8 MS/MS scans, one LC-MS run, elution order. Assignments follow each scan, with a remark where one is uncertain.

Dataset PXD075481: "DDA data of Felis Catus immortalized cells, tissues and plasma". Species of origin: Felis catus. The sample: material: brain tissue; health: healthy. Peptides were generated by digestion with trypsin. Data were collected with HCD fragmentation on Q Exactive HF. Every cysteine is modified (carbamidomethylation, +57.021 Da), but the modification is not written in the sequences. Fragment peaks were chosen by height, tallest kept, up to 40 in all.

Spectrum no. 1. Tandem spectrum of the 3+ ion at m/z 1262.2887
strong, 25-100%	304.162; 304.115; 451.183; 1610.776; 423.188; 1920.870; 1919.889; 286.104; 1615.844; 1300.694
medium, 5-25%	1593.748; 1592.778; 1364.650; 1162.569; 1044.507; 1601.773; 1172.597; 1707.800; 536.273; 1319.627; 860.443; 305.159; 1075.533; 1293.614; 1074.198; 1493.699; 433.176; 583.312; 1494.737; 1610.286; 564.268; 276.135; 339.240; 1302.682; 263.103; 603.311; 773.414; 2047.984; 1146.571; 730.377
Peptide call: STDFIPIKEDFGQ[+0.9840]EKKPDDVEAMSSQSGLALDER at M+1
Posterior probability: 0.70
Alternative assignments: STDFIPIKEDFGQEKKPDDVEAMSSQSGLALDER at M+2, 0.20
Matched peaks, taking the likeliest candidate: [(263.103, "internal DF"), (286.104, "b3-H2O"), (304.115, "b3"), (304.162, "y2"), (339.240, "internal PIK"), (423.188, "a4"), (433.176, "b4-H2O"), (451.183, "b4"), (536.273, "a5"), (564.268, "b5"), (583.312, "internal PIKED"), (603.311, "y5"), (730.377, "internal PIKEDF"), (773.414, "y7"), (860.443, "y8"), (1075.533, "y10"), (1146.571, "b10"), (1162.569, "y11"), (1293.614, "b11"), (1319.627, "y24++"), (1364.650, "y13"), (1493.699, "y14"), (1592.778, "y15"), (1601.773, "y29-H2O++"), (1610.776, "y29++"), (1707.800, "y16"), (1919.889, "y18"), (2047.984, "y19")]

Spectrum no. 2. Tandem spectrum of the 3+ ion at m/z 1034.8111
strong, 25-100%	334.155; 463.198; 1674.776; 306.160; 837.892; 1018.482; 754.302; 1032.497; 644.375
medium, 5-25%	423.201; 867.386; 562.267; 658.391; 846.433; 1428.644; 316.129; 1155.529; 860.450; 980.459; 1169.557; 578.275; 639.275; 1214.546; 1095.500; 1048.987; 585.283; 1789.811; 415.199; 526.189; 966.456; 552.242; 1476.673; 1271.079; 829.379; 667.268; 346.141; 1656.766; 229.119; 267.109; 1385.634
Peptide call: FWEVISDEHGIDPTGSYHGDSDLQLER
Posterior probability: 0.65
Alternative assignments: FWEVISDEHGIDPTGTYHGDSDLQLDR, 0.25
Matched peaks, taking the likeliest candidate: [(229.119, "internal EV"), (267.109, "internal EH"), (306.160, "a2"), (316.129, "internal WE"), (334.155, "b2"), (415.199, "internal WEV"), (423.201, "internal HGID"), (463.198, "b3"), (562.267, "b4"), (585.283, "y10++"), (658.391, "y5"), (829.379, "y15-NH3++"), (837.892, "y15++"), (860.450, "y7"), (980.459, "y18++"), (1032.497, "y9"), (1048.987, "y19++"), (1169.557, "y10"), (1214.546, "y22++"), (1271.079, "y23++"), (1428.644, "b12"), (1476.673, "y13"), (1656.766, "y15-H2O"), (1674.776, "y15"), (1789.811, "y16")]

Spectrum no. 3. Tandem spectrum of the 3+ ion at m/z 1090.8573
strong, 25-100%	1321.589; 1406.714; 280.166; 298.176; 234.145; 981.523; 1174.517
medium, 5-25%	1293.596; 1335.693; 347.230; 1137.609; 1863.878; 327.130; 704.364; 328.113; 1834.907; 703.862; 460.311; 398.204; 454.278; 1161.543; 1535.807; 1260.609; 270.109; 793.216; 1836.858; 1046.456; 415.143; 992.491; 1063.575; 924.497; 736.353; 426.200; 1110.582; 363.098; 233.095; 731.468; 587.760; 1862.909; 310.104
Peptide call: SQAEDMRVEGAFPVTMLPGDGVGPELMHAVK at M+2
Posterior probability: 0.90
Matched peaks: [(233.095, "internal TM"), (270.109, "b3-NH3"), (280.166, "internal PVT-H2O"), (298.176, "internal PVT"), (327.130, "internal PGDG"), (426.200, "internal PGDGV"), (454.278, "y4"), (587.760, "b11++"), (703.862, "y14++"), (704.364, "y14++ M+1"), (924.497, "y8"), (981.523, "y9"), (1046.456, "b9"), (1063.575, "y10-NH3"), (1137.609, "y11"), (1174.517, "b11"), (1293.596, "a12"), (1321.589, "b12"), (1406.714, "y14")]

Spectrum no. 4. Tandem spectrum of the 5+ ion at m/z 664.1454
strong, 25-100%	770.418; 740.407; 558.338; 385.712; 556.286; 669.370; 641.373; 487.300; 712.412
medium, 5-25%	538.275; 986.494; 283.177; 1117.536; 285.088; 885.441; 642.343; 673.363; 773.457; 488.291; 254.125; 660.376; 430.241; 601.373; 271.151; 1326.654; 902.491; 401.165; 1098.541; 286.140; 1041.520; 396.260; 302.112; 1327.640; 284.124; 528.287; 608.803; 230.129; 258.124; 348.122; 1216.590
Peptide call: NRPTSIAWDGLDPGKLYTLVMTDPDAPSRK at M+2
Posterior probability: 0.99
Matched peaks: [(230.129, "internal AW-CO"), (254.125, "b2-NH3"), (258.124, "internal AW"), (271.151, "b2"), (283.177, "internal PGK"), (284.124, "internal PDA"), (286.140, "internal PTS"), (302.112, "internal WD"), (348.122, "internal MTD"), (385.712, "y7++"), (396.260, "internal PGKL"), (401.165, "internal DGLD"), (487.300, "y4"), (528.287, "a5"), (538.275, "b5-H2O"), (556.286, "b5"), (558.338, "y5"), (608.803, "y11++"), (641.373, "a6"), (660.376, "internal PGKLYT"), (669.370, "b6"), (673.363, "y6"), (712.412, "a7"), (740.407, "b7"), (770.418, "y7"), (885.441, "y8"), (986.494, "y9"), (1041.520, "b9"), (1098.541, "b10"), (1117.536, "y10"), (1216.590, "y11"), (1326.654, "b12")]

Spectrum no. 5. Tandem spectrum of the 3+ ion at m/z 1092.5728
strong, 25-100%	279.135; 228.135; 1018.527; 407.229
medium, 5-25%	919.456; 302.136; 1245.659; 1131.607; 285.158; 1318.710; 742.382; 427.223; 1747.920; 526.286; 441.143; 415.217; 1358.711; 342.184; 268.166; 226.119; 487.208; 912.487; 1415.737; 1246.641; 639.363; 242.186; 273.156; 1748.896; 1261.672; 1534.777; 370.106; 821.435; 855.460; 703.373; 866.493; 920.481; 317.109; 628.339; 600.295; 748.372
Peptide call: GYSGKPITDVINIGIGGSDLGPLMVTEALKPY
Posterior probability: 0.90
Matched peaks: [(228.135, "internal IN"), (242.186, "internal LK"), (268.166, "internal LGP"), (273.156, "internal SGK"), (279.135, "y2"), (285.158, "internal NIG"), (302.136, "internal TEA"), (317.109, "internal GGSD"), (342.184, "internal PLM"), (407.229, "y3"), (415.217, "internal TEAL"), (526.286, "y9++"), (703.373, "b7"), (821.435, "y7"), (919.456, "b9"), (1018.527, "b10"), (1131.607, "b11"), (1245.659, "b12"), (1261.672, "y11"), (1318.710, "y12"), (1358.711, "b13"), (1415.737, "b14"), (1747.920, "y17")]

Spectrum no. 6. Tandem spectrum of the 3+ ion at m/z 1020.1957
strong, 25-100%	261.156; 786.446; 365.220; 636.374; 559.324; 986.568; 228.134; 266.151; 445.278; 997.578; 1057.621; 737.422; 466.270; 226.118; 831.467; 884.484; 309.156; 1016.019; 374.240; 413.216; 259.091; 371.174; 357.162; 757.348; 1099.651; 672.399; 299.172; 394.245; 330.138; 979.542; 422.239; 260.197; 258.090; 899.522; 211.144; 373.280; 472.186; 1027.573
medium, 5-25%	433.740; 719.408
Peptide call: TVPPAVTGITFLSGGQSEEEASINLNAINK at M+1
Posterior probability: 0.60
Alternative assignments: TVPPAVTGITFLSGGQ[+0.9840]SEEEASINLNAINK, 0.20; something else, 0.20
Matched peaks, taking the likeliest candidate: [(261.156, "y2"), (266.151, "internal PPA"), (299.172, "internal LNA"), (365.220, "internal VPPA"), (374.240, "y3"), (413.216, "internal NLNA"), (445.278, "y4"), (466.270, "b5"), (559.324, "y5"), (672.399, "y6"), (786.446, "y7"), (899.522, "y8"), (986.568, "y9")]

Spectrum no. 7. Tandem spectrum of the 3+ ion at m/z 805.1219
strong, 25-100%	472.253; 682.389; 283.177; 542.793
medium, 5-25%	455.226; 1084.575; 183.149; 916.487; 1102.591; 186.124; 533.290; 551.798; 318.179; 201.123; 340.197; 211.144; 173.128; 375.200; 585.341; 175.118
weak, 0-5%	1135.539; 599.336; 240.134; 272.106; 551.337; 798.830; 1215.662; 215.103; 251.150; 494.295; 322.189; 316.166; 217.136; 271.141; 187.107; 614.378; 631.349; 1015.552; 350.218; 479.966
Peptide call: AAQKLEQFVSILMASIPLPGKGN at M+1
Posterior probability: 0.99
Matched peaks: [(173.128, "internal SI-CO"), (183.149, "internal IP-CO"), (186.124, "internal GK"), (187.107, "internal VS"), (201.123, "internal SI"), (211.144, "internal IP"), (271.141, "b3"), (283.177, "internal PGK"), (316.166, "internal LMA"), (318.179, "y3"), (340.197, "internal PGKG"), (375.200, "y4"), (455.226, "y5-NH3"), (472.253, "y5"), (542.793, "y11++"), (551.798, "b10++"), (585.341, "y6"), (599.336, "y12++"), (682.389, "y7"), (916.487, "b8"), (1015.552, "b9"), (1084.575, "y11"), (1102.591, "b10"), (1215.662, "b11")]

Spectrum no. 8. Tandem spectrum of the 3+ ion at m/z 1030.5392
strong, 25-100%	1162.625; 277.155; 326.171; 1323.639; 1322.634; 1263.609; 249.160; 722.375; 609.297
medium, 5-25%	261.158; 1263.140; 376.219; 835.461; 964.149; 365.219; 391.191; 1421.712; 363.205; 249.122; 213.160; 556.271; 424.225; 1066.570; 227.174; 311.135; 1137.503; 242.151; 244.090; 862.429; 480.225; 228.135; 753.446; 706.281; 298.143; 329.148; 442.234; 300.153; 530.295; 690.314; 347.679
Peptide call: YLVLFFYPLDFTFVCPTEIIAFSER at M+2
Posterior probability: 0.90
Matched peaks: [(213.160, "internal LV"), (227.174, "internal II"), (249.122, "internal FT"), (249.160, "a2"), (261.158, "internal LF"), (277.155, "b2"), (311.135, "internal FY"), (326.171, "internal PLD"), (376.219, "b3"), (391.191, "y3"), (609.297, "y5"), (722.375, "y6"), (835.461, "y7"), (1162.625, "y10"), (1322.634, "y11"), (1323.639, "y11 M+1"), (1421.712, "y12")]